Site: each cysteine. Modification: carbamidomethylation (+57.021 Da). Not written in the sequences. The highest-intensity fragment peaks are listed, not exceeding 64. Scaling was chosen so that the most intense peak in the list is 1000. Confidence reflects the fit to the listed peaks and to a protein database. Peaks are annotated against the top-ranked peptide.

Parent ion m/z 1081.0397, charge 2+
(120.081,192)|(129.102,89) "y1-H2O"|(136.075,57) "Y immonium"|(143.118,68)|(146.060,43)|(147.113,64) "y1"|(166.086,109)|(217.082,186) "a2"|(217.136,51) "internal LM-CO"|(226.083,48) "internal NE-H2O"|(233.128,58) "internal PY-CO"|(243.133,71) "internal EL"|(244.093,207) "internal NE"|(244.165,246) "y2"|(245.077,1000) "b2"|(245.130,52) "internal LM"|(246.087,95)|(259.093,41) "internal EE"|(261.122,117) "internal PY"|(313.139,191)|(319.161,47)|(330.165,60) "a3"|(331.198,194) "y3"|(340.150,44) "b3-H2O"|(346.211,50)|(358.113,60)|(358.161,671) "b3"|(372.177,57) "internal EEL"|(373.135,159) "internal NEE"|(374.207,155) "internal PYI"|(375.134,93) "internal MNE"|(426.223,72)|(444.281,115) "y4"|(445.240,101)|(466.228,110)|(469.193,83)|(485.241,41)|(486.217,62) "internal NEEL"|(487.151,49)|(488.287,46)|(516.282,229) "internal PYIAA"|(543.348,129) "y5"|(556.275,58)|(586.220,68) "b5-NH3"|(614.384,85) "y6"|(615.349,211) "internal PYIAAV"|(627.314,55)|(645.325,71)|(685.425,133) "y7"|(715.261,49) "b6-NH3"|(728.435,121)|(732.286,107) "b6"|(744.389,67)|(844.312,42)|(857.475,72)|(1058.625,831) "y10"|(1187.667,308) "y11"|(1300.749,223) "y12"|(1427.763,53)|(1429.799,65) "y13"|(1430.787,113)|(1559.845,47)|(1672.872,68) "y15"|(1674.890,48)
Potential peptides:
- DELMNEELEPYIAAVLSPK	very high
PTMs: none
Monoisotopic mass: 2160.0660 Da
Explained intensity: 75%
Bond coverage: 14 of 18
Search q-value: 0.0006
Precursor neutral mass: 2160.065 Da

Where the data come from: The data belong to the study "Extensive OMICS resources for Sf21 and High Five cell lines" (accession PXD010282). The study covers Spodoptera frugiperda and Trichoplusia ni. Sample conditions: strain: Sf21; material: cells; extract: tryptic peptides, high pH reversed-phase prefractionated; method: MaxQuant Andromeda peak list, HCD FTMS. The enzyme used for digestion was trypsin. These are deconvoluted peaks, so an ion of higher charge, the precursor included, can appear at its 1+ m/z.